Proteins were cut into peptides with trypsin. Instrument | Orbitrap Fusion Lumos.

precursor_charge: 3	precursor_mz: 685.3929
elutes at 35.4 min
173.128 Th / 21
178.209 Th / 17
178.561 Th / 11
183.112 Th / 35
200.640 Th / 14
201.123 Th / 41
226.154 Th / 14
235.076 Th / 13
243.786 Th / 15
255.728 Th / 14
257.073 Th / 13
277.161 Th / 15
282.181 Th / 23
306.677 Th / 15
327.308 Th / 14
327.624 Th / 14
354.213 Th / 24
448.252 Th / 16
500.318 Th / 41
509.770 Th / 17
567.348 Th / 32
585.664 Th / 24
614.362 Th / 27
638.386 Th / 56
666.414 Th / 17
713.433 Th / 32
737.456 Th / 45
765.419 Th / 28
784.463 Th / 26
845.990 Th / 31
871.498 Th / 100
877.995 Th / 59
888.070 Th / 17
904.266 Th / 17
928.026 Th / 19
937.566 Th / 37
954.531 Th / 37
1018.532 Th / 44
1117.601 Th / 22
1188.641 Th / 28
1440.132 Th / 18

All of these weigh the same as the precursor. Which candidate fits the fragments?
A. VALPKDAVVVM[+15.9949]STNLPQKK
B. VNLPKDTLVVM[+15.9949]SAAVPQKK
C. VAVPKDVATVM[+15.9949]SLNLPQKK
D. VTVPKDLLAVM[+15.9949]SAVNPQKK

D. Ion matches (b and y): 2 for A, 2 for B, 2 for C and 14 for D.

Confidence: 0.99
Marked peaks:
a2+ 173.13
b2-H2O+ 183.11
b2+ 201.12
internal PK 226.15
internal M[+15.9949]S 235.08
b3-H2O+ 282.18
internal PQK 354.21
y4+ 500.32
y9++ 509.77
internal PKDLL 567.35
y16+++ 585.66
y5+ 614.36
internal PKDLLA 638.39
y6+ 713.43
y14++ 765.42
y7+ 784.46
y16-CH4SO++ 845.99
y8+ 871.50
y16++ 878.00
b9+ 937.57
b18++ 954.53
y9+ 1018.53
y10+ 1117.60
y11+ 1188.64